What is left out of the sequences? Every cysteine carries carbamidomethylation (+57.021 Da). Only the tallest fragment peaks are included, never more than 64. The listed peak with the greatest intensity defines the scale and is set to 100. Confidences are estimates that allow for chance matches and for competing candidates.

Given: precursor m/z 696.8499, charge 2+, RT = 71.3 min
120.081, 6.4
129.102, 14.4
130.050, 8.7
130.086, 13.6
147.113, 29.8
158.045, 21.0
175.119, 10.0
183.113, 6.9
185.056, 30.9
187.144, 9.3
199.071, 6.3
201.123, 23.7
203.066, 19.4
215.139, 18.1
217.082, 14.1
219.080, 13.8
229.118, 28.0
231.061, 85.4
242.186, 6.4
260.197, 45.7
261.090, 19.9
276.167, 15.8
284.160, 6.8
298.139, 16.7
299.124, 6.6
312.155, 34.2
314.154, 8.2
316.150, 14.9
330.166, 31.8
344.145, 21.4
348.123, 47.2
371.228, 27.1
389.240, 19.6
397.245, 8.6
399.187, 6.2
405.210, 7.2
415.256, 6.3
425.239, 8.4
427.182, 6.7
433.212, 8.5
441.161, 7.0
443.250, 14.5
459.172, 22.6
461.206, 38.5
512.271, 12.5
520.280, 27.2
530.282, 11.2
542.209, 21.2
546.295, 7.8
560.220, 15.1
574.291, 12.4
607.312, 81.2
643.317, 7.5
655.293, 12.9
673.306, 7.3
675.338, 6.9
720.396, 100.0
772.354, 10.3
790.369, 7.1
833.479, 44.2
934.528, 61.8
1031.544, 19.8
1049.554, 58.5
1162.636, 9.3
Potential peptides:
- N(+0.98)DLDTLLSMEIK, firm
PTMs: deamidation on N1
Formula: C59H101N13O23S
Monoisotopic mass: 1391.6854 Da
Backbone bonds with an ion: 10 of 11
Protein: Engulfment and cell motility protein 1 (ELMO1, Q92556)
Location: 684-695
Observed mass: 1391.685 Da
Explained peaks: [(129.102, "y1-H2O"), (130.086, "y1-NH3"), (147.113, "y1"), (183.113, "int(LS-H2O)"), (187.144, "int(TL-CO)"), (199.071, "int(DT-H2O)"), (201.123, "int(LS)"), (203.066, "a2"), (215.139, "int(TL)"), (217.082, "int(DT)"), (219.080, "int(SM)"), (229.118, "int(DL)"), (231.061, "b2"), (242.186, "y2-H2O"), (260.197, "y2"), (261.090, "int(ME)"), (312.155, "int(LDT-H2O)"), (316.150, "a3"), (330.166, "int(LDT)"), (344.145, "b3"), (348.123, "int(SME)"), (371.228, "y3-H2O"), (389.240, "y3"), (415.256, "int(TLLS)"), (441.161, "b4-H2O"), (443.250, "int(LDTL)"), (459.172, "b4"), (461.206, "int(LSME)"), (520.280, "y4"), (542.209, "b5-H2O"), (560.220, "b5"), (607.312, "y5"), (655.293, "b6-H2O"), (673.306, "b6"), (720.396, "y6"), (833.479, "y7"), (934.528, "y8"), (1031.544, "y9-H2O"), (1049.554, "y9"), (1162.636, "y10")]

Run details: Source organism: Homo sapiens. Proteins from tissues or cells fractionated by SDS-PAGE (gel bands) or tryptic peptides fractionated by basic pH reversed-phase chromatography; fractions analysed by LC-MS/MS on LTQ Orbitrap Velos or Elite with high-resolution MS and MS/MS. Experimental condition: clinical group: histologically normal; time: adult; material: CD4+ T cells; extract: basic reversed-phase peptide fractionation; method: basic reversed-phase fractionation, LTQ Orbitrap Elite; fraction: 09. Proteins were subjected to digestion with trypsin. MS2 fragmentation method: HCD.